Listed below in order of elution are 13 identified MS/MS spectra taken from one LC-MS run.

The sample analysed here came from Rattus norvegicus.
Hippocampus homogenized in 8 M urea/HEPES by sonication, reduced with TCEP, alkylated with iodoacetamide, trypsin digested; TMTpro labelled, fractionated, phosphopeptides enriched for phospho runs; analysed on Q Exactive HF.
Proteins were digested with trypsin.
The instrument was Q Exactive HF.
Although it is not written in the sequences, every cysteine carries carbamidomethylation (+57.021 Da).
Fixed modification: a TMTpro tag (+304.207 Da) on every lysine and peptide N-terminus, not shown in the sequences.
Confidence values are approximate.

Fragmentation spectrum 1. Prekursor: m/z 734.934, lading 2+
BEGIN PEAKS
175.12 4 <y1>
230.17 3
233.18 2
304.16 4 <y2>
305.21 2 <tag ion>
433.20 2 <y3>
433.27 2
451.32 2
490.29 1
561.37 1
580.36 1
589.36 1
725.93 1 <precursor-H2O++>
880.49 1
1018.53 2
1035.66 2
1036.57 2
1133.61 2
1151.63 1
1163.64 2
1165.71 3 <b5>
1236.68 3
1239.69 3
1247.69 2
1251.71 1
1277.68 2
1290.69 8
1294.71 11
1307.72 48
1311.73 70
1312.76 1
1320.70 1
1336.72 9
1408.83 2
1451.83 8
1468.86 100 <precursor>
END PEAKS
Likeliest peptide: GKLEEER [0.90]

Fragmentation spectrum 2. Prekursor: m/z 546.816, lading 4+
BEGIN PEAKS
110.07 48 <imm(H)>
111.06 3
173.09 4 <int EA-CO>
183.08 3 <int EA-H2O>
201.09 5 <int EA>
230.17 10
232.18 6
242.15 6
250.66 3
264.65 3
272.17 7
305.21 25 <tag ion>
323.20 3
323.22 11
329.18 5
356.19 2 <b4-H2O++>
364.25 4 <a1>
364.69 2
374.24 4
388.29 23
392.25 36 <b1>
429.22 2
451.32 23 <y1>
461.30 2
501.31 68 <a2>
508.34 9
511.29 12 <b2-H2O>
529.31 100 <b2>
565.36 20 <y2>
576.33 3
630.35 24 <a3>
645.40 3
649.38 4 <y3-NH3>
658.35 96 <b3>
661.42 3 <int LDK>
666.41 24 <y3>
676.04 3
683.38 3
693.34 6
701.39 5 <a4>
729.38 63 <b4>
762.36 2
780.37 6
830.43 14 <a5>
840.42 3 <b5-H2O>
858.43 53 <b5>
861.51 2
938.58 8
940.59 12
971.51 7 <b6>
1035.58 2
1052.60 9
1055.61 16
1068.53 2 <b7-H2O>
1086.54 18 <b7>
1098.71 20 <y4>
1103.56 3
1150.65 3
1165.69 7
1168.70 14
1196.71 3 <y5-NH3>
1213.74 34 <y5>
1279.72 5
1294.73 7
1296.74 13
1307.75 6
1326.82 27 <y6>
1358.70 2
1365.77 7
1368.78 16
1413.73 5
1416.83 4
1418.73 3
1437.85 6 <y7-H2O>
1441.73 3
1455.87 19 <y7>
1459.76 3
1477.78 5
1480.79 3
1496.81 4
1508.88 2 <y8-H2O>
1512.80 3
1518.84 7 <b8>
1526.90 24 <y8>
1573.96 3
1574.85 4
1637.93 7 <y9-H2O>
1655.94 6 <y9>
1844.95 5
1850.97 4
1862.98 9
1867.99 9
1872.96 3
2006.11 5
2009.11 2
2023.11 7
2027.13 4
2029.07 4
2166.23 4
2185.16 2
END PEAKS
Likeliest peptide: SHEAELDKTNK [0.99]

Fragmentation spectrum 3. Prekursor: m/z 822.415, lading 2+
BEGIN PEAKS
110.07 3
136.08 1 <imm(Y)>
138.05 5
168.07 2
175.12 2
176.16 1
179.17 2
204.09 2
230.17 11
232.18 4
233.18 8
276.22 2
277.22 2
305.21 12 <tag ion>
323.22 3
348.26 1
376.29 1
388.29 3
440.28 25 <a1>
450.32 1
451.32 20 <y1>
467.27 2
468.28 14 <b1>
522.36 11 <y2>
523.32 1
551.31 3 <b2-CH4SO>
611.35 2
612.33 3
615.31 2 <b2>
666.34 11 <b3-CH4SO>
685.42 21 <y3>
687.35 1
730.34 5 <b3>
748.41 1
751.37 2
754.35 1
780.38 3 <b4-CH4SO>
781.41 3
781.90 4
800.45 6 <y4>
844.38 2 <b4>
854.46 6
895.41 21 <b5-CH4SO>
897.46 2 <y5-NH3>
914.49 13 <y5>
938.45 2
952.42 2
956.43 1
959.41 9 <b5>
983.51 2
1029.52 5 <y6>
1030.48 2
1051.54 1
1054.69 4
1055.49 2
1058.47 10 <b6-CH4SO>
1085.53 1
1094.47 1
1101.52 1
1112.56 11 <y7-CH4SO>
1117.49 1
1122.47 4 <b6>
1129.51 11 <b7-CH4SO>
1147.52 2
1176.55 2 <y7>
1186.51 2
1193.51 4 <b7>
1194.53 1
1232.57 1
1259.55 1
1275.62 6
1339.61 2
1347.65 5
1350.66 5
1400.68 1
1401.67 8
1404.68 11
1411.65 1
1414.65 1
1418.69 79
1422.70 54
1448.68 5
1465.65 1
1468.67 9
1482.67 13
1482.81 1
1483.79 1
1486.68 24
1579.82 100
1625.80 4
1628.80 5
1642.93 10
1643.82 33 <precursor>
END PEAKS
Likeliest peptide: YM[+15.9949]DNDYAK [0.99]

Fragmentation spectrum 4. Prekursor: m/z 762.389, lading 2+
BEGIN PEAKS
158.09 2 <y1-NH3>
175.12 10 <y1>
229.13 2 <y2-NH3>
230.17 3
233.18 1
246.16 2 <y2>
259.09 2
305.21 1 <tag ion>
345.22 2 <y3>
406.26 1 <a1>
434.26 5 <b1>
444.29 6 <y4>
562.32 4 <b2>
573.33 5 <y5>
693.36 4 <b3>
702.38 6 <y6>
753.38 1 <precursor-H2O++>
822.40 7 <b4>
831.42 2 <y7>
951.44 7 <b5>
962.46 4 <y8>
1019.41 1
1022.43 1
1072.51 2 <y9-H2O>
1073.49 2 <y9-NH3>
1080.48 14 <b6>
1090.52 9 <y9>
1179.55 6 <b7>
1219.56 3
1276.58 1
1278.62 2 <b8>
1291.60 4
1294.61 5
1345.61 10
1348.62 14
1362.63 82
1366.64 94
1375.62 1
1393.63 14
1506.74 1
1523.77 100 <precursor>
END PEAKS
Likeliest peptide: EQMEEEVVAR [0.99]

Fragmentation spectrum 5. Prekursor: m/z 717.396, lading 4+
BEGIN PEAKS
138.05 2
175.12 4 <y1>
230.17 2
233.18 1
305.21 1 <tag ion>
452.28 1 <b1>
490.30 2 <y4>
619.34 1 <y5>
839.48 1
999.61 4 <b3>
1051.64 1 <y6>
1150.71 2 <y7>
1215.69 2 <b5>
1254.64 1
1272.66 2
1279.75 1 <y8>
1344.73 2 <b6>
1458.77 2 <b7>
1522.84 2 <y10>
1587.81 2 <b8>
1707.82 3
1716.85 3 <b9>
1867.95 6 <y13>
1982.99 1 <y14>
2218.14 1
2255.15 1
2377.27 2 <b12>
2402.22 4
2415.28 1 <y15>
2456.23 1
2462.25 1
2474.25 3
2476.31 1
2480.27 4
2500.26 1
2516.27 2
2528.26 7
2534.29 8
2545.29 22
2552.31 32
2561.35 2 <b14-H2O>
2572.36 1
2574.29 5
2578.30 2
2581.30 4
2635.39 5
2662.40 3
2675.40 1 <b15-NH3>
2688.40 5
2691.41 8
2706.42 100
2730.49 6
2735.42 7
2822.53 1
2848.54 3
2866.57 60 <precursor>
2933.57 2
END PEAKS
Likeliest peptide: FKDSEENEEVKETTLR [0.90]

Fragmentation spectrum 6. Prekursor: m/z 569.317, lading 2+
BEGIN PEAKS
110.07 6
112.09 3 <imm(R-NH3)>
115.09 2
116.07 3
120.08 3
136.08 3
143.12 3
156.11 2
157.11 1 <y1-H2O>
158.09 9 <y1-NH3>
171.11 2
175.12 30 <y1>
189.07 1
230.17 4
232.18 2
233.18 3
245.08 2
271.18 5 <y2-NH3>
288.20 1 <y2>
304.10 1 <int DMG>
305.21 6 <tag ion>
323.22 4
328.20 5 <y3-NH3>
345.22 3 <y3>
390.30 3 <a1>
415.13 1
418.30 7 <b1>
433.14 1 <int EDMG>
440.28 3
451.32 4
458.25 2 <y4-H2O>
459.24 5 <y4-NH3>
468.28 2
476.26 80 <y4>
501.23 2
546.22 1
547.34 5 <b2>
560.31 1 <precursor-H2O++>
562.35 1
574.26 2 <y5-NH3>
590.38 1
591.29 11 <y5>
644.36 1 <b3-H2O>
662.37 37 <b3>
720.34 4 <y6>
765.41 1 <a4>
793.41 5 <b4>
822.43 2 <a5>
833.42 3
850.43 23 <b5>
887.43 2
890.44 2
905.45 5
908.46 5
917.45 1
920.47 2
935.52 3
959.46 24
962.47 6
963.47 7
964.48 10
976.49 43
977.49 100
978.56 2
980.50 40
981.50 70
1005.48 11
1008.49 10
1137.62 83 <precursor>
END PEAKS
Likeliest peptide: LEDMGLR [0.99]

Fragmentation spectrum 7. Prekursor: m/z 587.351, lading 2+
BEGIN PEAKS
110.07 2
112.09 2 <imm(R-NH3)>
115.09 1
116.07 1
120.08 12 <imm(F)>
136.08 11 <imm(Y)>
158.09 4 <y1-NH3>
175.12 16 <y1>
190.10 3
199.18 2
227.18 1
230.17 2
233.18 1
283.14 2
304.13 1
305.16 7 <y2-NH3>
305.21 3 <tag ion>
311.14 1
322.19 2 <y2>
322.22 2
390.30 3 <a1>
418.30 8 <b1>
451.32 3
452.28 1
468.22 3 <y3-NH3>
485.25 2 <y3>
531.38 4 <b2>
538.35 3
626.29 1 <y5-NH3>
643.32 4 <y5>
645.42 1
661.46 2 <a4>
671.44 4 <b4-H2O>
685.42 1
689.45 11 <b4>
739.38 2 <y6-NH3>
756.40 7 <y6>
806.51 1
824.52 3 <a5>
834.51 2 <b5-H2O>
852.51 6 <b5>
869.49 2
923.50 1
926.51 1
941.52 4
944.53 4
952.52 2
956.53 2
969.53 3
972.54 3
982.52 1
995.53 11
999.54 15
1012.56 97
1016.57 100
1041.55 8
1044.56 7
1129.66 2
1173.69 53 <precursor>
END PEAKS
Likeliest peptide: LLGTYFR [0.99]

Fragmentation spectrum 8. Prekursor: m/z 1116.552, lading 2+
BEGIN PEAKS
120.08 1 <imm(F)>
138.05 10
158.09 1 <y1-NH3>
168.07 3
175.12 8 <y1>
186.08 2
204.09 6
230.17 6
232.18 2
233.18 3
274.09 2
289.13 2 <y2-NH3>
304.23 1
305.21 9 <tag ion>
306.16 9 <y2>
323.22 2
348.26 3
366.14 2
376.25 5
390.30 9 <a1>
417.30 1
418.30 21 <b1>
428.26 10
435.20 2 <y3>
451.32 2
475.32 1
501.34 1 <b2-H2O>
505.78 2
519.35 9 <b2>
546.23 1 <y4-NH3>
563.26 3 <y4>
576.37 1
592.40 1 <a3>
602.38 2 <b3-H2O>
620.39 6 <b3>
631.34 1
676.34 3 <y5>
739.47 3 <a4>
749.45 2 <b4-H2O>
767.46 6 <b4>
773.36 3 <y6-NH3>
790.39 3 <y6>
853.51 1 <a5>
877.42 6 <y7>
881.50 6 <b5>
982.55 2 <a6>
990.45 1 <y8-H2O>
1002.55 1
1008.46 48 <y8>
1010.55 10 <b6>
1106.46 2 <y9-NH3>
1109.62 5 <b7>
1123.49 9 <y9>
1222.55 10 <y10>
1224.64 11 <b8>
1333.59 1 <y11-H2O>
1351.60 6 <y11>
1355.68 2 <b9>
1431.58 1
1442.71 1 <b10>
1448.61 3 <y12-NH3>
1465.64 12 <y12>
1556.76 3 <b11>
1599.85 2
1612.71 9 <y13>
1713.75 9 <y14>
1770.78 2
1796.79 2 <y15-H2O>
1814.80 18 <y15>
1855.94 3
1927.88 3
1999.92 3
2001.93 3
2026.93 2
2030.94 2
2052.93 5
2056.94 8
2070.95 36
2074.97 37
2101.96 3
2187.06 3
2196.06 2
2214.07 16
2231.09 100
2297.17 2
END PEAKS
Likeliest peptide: LTTFNEVDMSNIQEMR [0.99]

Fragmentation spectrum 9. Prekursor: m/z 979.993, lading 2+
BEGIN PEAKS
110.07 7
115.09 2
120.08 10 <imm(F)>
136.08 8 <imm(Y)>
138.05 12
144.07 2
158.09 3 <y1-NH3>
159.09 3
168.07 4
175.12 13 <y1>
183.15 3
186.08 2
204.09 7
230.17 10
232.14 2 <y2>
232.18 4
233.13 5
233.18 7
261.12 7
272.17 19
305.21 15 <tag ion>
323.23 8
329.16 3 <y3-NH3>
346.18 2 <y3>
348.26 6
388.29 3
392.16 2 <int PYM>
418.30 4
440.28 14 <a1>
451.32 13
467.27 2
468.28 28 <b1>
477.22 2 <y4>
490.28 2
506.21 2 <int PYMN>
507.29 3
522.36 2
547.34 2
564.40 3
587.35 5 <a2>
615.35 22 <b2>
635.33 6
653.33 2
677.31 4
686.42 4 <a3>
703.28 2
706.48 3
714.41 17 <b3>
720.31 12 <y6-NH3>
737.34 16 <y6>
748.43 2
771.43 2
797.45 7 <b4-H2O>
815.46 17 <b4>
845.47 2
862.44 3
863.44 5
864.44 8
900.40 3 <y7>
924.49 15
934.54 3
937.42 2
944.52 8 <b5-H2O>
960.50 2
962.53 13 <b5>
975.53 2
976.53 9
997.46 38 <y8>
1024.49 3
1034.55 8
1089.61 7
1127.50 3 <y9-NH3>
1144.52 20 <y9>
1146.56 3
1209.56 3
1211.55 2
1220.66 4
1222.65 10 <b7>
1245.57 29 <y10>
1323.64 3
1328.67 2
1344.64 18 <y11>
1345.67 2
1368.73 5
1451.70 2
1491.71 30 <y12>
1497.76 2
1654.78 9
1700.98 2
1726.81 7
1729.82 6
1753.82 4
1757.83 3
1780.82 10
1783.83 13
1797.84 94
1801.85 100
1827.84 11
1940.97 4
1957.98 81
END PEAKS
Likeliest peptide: YFVTFPYPYMNGR [0.99]

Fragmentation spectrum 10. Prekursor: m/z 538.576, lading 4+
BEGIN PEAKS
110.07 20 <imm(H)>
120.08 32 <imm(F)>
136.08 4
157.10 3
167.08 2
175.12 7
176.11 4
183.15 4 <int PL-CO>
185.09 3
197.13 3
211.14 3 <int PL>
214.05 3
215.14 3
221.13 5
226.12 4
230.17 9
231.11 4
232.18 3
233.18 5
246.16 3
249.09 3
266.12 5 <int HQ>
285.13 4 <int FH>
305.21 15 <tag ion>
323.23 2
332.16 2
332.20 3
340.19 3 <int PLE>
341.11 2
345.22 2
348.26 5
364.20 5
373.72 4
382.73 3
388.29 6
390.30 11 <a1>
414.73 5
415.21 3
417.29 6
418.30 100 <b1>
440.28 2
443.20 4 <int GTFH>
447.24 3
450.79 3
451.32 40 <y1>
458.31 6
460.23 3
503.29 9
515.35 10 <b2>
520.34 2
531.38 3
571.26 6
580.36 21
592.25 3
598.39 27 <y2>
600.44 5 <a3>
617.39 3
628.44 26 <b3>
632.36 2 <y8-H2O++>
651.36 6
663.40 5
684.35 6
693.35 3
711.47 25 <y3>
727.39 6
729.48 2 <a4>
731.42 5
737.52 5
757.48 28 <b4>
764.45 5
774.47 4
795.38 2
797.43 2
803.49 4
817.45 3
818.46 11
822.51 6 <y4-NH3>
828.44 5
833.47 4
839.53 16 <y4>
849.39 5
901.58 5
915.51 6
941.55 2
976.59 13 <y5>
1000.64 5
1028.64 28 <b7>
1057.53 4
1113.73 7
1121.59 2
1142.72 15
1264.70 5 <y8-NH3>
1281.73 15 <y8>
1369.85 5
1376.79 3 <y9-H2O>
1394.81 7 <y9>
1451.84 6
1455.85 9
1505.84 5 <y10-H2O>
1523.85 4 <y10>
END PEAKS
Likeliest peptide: LPLELGTFHQLFK [0.99]

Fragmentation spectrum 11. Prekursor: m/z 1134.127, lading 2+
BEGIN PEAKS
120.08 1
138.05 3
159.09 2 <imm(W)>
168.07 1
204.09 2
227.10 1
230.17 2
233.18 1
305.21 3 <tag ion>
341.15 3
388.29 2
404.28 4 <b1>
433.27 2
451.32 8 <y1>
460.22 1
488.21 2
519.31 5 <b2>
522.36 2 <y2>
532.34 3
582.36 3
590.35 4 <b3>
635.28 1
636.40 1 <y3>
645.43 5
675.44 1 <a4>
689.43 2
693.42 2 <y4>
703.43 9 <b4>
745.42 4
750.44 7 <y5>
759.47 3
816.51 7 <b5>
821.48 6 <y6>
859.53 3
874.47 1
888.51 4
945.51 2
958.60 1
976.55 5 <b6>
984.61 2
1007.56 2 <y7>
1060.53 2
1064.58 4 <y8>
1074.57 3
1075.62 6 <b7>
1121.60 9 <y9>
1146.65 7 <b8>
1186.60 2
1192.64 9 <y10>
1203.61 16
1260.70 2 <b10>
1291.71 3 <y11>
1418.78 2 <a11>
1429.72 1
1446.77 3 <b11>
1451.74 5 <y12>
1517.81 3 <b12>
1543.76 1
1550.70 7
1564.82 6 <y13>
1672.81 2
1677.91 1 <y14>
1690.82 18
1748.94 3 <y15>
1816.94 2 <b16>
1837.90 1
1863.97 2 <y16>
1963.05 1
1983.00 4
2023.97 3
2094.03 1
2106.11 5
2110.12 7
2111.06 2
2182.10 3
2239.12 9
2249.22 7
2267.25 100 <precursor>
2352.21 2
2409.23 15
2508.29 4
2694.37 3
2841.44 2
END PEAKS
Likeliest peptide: VDAILCVAGGWAGGNAK [0.99]

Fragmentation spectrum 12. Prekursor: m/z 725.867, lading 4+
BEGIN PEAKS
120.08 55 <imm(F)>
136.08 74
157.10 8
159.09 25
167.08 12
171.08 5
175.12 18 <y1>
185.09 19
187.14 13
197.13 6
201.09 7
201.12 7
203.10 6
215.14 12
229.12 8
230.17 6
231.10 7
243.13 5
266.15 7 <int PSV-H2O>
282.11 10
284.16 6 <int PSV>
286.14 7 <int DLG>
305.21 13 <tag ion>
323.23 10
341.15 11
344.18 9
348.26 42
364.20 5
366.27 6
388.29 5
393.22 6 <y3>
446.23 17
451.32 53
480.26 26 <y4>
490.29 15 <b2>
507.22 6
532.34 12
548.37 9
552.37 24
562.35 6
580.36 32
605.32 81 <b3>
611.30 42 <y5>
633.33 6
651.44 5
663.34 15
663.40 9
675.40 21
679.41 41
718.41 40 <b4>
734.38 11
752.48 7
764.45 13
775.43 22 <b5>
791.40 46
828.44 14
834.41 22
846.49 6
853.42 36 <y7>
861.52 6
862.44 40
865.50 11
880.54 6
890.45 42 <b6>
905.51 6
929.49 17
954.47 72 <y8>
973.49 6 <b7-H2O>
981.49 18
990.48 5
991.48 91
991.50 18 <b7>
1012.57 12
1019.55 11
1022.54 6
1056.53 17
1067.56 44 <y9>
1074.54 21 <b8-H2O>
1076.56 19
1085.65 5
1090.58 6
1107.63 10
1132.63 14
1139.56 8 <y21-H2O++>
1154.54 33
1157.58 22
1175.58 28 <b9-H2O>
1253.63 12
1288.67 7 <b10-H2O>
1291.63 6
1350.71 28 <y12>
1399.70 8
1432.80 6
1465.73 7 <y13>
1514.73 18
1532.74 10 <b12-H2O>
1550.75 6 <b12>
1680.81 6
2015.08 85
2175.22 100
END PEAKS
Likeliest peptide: GQDLGDTTTLEDPSVITEIMSAFR [0.99]

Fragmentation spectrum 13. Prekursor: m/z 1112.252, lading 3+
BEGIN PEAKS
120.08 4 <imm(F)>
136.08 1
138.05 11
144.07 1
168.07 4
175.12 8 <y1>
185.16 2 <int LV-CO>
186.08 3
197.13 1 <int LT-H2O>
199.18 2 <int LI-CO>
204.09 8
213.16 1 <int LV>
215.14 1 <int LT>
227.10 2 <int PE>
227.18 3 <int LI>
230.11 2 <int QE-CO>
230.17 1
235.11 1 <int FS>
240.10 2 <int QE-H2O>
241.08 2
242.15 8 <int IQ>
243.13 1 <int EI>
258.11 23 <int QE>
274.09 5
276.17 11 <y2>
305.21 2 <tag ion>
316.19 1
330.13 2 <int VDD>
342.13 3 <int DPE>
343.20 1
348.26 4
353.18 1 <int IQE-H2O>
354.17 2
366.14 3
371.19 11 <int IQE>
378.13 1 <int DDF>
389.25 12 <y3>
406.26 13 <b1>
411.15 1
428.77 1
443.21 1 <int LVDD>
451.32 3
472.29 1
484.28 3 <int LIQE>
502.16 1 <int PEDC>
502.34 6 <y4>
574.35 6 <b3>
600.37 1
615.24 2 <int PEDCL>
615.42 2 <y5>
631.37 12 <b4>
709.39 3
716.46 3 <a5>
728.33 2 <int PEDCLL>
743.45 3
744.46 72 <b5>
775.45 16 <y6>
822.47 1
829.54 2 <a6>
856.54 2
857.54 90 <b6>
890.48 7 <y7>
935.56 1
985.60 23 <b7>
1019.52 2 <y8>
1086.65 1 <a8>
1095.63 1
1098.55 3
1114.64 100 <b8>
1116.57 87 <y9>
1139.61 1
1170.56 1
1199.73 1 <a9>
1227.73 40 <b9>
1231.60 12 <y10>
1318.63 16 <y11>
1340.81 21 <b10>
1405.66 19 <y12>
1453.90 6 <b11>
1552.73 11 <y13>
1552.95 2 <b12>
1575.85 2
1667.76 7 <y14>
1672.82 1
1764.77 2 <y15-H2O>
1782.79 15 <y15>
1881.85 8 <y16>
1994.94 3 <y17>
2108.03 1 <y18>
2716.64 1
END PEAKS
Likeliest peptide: TPAGLIQEIILVDDFSSDPEDCLLLTR [0.99]